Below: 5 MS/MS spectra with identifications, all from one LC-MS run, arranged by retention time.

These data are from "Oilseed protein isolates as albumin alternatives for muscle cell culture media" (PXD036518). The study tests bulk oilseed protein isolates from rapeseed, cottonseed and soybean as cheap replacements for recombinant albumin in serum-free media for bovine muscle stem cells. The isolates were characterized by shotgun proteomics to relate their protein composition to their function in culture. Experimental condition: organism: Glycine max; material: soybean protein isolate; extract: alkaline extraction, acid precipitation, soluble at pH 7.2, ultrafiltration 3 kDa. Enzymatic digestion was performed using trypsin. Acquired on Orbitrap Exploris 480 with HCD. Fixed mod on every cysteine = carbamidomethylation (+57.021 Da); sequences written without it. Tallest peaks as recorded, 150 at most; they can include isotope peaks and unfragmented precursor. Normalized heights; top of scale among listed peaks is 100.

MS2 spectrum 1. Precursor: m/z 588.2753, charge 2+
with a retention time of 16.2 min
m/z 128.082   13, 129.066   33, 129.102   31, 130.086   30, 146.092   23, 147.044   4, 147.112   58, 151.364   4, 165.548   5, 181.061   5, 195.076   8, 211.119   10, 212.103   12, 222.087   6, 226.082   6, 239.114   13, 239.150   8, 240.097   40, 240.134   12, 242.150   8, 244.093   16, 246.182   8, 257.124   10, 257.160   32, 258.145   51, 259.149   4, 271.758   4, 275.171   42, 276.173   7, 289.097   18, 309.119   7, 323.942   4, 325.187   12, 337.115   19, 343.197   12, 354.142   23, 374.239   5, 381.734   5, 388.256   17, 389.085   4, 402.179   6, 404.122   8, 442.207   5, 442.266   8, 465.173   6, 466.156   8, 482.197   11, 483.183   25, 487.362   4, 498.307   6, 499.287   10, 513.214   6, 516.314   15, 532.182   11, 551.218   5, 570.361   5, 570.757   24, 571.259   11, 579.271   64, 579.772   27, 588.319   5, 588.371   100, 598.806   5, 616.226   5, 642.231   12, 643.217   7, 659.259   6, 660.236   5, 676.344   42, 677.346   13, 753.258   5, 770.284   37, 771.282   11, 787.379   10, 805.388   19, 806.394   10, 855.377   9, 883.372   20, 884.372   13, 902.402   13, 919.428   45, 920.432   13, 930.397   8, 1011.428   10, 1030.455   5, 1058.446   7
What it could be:
  QQNECQIQK 0.99
Molecular formula: C46H78N16O18S
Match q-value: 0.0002
Annotation:
129.102,y1-H2O
130.086,y1-NH3
147.112,y1
226.082,NE-H2O internal
239.114,b2-H2O
240.097,b2-NH3
242.150,QI internal
244.093,NE internal
257.124,b2
257.160,y2-H2O
258.145,y2-NH3
259.149,y2-NH3 M+1
275.171,y2
276.173,y2 M+1
289.097,CQ internal
354.142,b3-NH3
388.256,y3
402.179,CQI internal
404.122,NEC internal
482.197,b4-H2O
483.183,b4-NH3
499.287,y4-NH3
516.314,y4
532.182,QNEC internal
579.271,precursor-H2O²⁺
579.772,precursor-H2O²⁺ M+1
642.231,b5-H2O
643.217,b5-NH3
660.236,b5
676.344,y5
677.346,y5 M+1
770.284,b6-H2O
771.282,b6-H2O M+1
787.379,y6-H2O
805.388,y6
806.394,y6 M+1
883.372,b7-H2O
884.372,b7-H2O M+1
902.402,y7-NH3
919.428,y7
920.432,y7 M+1
1011.428,b8-H2O
1030.455,y8-NH3

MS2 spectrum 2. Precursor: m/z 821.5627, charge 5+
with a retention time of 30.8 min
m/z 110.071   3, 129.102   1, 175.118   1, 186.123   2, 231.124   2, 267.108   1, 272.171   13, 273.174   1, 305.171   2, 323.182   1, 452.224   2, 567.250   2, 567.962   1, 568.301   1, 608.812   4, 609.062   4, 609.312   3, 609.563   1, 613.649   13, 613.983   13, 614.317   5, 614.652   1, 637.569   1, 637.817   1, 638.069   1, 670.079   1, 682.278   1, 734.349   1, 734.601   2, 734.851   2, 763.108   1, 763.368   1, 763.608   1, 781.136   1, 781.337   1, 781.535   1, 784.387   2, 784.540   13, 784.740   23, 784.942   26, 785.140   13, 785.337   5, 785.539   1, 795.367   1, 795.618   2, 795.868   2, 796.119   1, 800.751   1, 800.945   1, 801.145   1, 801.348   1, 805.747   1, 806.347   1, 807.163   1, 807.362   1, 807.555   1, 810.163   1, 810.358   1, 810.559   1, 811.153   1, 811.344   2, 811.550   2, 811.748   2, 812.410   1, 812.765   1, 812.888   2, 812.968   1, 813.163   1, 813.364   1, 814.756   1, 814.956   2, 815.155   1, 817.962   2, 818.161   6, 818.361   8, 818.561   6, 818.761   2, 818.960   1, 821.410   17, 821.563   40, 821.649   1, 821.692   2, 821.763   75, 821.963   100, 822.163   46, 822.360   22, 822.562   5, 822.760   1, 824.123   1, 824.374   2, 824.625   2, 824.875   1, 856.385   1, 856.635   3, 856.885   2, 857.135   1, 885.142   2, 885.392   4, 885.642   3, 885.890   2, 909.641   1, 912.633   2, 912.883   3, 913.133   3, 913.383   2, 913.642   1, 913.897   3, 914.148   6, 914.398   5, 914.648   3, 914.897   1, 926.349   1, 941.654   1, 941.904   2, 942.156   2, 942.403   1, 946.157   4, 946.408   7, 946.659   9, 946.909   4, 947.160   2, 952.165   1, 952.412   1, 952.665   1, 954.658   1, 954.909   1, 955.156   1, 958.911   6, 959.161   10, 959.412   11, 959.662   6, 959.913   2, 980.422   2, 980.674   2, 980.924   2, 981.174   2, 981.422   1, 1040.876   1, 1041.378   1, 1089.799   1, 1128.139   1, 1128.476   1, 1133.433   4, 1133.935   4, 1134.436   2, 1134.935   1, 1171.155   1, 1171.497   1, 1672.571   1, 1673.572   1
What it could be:
  GKHEDDEDEDEEEDQPRPDHPPQRPSRPEQQEPR 0.90
Molecular formula: C166H251N55O68
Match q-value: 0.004
Annotation:
110.071,imm(H)
175.118,y1
186.123,b2
272.171,y2
273.174,y2 M+1
305.171,b3-H2O
323.182,b3
452.224,b4
567.250,b5
567.962,y14³⁺
568.301,y14³⁺ M+1
613.649,y15³⁺
613.983,y15³⁺ M+1
614.317,y15³⁺ M+2
614.652,y15³⁺ M+3
682.278,b6
784.540,y32⁵⁺
784.740,y32⁵⁺ M+1
784.942,y32⁵⁺ M+2
785.140,y32⁵⁺ M+3
810.163,y33⁵⁺
810.358,y33⁵⁺ M+1
810.559,y33⁵⁺ M+2
817.962,precursor-H2O⁵⁺
818.161,precursor-NH3⁵⁺
818.361,precursor-NH3⁵⁺ M+1
818.561,precursor-NH3⁵⁺ M+2
818.761,precursor-NH3⁵⁺ M+3
821.563,precursor⁵⁺
821.763,precursor⁵⁺ M+1
821.963,precursor⁵⁺ M+2
822.163,precursor⁵⁺ M+3
926.349,b8
1133.433,b19²⁺
1133.935,b19²⁺ M+1
1134.436,b19²⁺ M+2
1134.935,b19²⁺ M+3
1672.571,b14
1673.572,b14 M+1

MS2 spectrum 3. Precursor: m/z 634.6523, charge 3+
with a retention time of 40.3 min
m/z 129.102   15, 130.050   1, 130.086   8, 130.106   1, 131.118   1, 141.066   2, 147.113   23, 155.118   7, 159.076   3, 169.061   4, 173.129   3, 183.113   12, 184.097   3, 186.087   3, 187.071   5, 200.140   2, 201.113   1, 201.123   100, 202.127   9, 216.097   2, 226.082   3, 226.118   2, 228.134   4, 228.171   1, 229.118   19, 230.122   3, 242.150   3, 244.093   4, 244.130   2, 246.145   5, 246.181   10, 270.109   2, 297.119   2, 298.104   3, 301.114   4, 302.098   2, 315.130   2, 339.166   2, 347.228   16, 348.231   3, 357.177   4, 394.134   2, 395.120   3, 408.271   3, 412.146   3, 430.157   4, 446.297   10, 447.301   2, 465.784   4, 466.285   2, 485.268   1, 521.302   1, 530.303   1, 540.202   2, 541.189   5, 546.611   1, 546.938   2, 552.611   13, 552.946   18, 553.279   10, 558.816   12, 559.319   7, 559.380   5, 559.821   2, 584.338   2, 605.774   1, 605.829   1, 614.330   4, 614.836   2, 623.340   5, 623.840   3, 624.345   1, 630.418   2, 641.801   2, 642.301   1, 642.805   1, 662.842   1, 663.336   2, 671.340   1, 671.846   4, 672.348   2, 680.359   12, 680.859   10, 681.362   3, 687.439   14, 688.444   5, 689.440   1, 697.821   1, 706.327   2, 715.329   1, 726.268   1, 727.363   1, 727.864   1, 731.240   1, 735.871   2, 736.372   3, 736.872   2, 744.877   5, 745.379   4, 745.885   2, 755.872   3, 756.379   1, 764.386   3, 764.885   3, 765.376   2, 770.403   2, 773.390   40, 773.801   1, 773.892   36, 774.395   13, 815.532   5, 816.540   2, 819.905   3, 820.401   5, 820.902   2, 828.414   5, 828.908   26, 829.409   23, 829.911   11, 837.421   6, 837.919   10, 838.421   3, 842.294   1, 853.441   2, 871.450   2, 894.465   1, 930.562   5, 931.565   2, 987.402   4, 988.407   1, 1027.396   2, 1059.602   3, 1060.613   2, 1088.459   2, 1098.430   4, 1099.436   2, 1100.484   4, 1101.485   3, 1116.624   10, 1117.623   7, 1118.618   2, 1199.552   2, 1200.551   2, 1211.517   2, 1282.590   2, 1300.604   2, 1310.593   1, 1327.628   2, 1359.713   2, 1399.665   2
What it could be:
  N(+0.98)LQGENEGEDKGAIVTVK 0.98
Molecular formula: C79H132N22O32
Protein: Glycinin G1 (GY1, P04776)
Annotation:
129.102,y1-H2O
130.086,y1-NH3
130.106,y1-H2O M+1
147.113,y1
159.076,GE-CO internal
169.061,GE-H2O internal
186.087,QG internal
187.071,GE internal
201.123,a2
202.127,a2 M+1
216.097,EN-CO internal
226.082,EN-H2O internal
228.171,y2-H2O
229.118,b2
230.122,b2 M+1
242.150,LQ internal
244.093,EN internal
244.130,DK internal
246.181,y2
297.119,QGE-H2O internal
301.114,GEN internal
302.098,GED internal
315.130,QGE internal
339.166,b3-H2O
347.228,y3
348.231,y3 M+1
357.177,b3
408.271,y8²⁺
430.157,GENE internal
446.297,y4
447.301,y4 M+1
465.784,y9²⁺
466.285,y9²⁺ M+1
521.302,y10-H2O²⁺
530.303,y10²⁺
558.816,y11²⁺
559.319,y11²⁺ M+1
559.380,y5
559.821,y11²⁺ M+2
614.330,y12-H2O²⁺
614.836,y12-H2O²⁺ M+1
623.340,y12²⁺
623.840,y12²⁺ M+1
624.345,y12²⁺ M+2
630.418,y6
671.846,y13-NH3²⁺
672.348,y13-NH3²⁺ M+1
680.359,y13²⁺
680.859,y13²⁺ M+1
681.362,y13²⁺ M+2
687.439,y7
688.444,y7 M+1
735.871,y14-H2O²⁺
736.372,y14-NH3²⁺
736.872,y14-NH3²⁺ M+1
744.877,y14²⁺
745.379,y14²⁺ M+1
745.885,y14²⁺ M+2
764.386,y15-H2O²⁺
764.885,y15-H2O²⁺ M+1
773.390,y15²⁺
773.892,y15²⁺ M+1
774.395,y15²⁺ M+2
815.532,y8
816.540,y8 M+1
828.414,y16-H2O²⁺
828.908,y16-NH3²⁺
829.409,y16-NH3²⁺ M+1
829.911,y16-NH3²⁺ M+2
837.421,y16²⁺
837.919,y16²⁺ M+1
838.421,y16²⁺ M+2
930.562,y9
931.565,y9 M+1
1059.602,y10
1060.613,y10 M+1
1116.624,y11
1117.623,y11 M+1
1118.618,y11 M+2
1359.713,y13

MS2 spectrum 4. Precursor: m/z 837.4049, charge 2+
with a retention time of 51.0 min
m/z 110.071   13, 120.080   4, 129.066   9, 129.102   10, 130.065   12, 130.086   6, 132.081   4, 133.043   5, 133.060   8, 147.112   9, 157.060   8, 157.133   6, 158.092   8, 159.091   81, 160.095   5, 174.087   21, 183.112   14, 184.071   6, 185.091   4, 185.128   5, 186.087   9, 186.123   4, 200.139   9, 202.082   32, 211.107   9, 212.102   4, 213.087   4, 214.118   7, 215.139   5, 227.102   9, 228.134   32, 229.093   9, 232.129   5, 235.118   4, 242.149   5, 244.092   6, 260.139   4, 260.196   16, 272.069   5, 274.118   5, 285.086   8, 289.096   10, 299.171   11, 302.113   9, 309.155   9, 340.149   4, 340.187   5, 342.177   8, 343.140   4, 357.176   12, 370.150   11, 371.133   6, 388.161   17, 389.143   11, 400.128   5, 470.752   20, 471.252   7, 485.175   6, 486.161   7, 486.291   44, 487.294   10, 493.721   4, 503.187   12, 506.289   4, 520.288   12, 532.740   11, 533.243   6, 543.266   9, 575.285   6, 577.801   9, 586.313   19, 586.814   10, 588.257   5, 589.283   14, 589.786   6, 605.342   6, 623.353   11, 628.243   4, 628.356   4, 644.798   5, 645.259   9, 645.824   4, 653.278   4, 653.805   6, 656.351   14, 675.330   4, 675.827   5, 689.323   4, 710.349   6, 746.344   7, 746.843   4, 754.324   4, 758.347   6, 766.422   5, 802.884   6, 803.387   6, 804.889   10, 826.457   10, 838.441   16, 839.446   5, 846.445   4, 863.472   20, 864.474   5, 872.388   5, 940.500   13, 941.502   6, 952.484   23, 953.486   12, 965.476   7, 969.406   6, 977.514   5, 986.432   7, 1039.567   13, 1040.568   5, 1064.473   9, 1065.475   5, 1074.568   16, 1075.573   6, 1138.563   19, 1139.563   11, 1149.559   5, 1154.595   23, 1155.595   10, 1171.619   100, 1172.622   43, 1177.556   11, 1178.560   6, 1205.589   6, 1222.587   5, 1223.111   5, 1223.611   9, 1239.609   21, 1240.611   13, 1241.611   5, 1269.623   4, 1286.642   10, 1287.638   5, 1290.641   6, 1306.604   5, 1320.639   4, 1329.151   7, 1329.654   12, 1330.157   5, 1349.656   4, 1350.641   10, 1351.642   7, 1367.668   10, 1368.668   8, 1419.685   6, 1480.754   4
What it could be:
  NSWDPPNPHIGINVN 0.99
Molecular formula: C74H108N22O23
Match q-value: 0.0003
Protein: Lectin (LE1, P05046)
Annotation:
110.071,imm(H)
133.060,y1
159.091,imm(W)
160.095,imm(W) M+1
174.087,a2
184.071,b2-H2O
202.082,b2
214.118,y2-H2O
232.129,y2
309.155,PPN internal
370.150,b3-H2O
371.133,b3-NH3
388.161,b3
389.143,SWD internal
485.175,b4-H2O
486.161,b4-NH3
503.187,b4
543.266,PPNPH internal
577.801,y11-NH3²⁺
586.313,y11²⁺
586.814,y11²⁺ M+1
656.351,PPNPHI internal
766.422,y7
846.445,y8-NH3
863.472,y8
864.474,y8 M+1
977.514,y9
1074.568,y10
1075.573,y10 M+1
1154.595,y11-NH3
1155.595,y11-NH3 M+1
1171.619,y11
1172.622,y11 M+1
1269.623,y12-NH3
1286.642,y12
1287.638,y12 M+1

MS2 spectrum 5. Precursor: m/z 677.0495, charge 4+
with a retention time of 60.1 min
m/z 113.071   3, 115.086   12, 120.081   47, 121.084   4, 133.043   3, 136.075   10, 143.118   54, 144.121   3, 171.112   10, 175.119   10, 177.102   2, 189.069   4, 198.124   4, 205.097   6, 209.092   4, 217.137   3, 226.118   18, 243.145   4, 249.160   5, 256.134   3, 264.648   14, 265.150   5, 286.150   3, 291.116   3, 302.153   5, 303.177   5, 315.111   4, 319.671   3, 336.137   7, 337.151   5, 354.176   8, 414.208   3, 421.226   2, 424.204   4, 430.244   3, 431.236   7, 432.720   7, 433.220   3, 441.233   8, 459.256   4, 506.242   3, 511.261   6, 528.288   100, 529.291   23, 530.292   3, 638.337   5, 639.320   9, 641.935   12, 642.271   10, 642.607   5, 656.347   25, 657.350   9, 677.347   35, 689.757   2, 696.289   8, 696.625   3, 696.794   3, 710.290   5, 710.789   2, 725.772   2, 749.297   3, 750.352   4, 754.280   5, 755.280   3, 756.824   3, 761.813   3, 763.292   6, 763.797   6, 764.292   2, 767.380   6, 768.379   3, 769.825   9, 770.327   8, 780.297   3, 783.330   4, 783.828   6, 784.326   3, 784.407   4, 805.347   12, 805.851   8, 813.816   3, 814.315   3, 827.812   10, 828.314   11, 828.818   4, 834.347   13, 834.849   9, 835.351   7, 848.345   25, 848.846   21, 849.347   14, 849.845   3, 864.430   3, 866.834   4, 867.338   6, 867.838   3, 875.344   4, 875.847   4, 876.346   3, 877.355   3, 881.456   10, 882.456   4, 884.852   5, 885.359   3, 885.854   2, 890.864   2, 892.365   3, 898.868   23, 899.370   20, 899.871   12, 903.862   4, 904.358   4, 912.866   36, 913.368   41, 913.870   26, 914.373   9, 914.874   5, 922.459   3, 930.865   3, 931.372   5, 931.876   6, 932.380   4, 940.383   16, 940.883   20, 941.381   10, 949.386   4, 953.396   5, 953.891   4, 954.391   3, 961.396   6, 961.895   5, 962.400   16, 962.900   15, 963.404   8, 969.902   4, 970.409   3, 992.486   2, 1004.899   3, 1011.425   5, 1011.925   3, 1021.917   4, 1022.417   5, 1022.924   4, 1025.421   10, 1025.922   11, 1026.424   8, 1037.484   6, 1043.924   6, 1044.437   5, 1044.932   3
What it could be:
  GIFGMIYPGCPSTFEEPQQPQQR with a calcium ion in place of two protons (+37.947 Da) (unlocalised) 0.90
Protein: Glycinin G1 (GY1, P04776)
Annotation:
120.081,imm(F)
121.084,imm(F) M+1
133.043,imm(C(cam))
136.075,imm(Y)
143.118,a2
144.121,a2 M+1
171.112,b2
175.119,y1
177.102,FG-CO internal
189.069,GM internal
198.124,PQ-CO internal
205.097,FG internal
226.118,PQ internal
256.134,y4-NH3²⁺
264.648,y4²⁺
265.150,y4²⁺ M+1
286.150,y2-NH3
302.153,GMI internal
303.177,y2
315.111,PGC internal
336.137,FGM internal
354.176,PQQ internal
414.208,y3-NH3
431.236,y3
432.720,y7-NH3²⁺
433.220,y7-NH3²⁺ M+1
441.233,y7²⁺
506.242,b5
511.261,y4-NH3
528.288,y4
529.291,y4 M+1
530.292,y4 M+2
639.320,y5-NH3
656.347,y5
657.350,y5 M+1
756.824,y12²⁺
767.380,y6-NH3
768.379,y6-NH3 M+1
784.407,y6
805.347,y13²⁺
805.851,y13²⁺ M+1
864.430,y7-NH3
881.456,y7
882.456,y7 M+1
953.396,y16-H2O²⁺
953.891,y16-H2O²⁺ M+1
954.391,y16-H2O²⁺ M+2
962.400,y16²⁺
962.900,y16²⁺ M+1
963.404,y16²⁺ M+2
1043.924,y17²⁺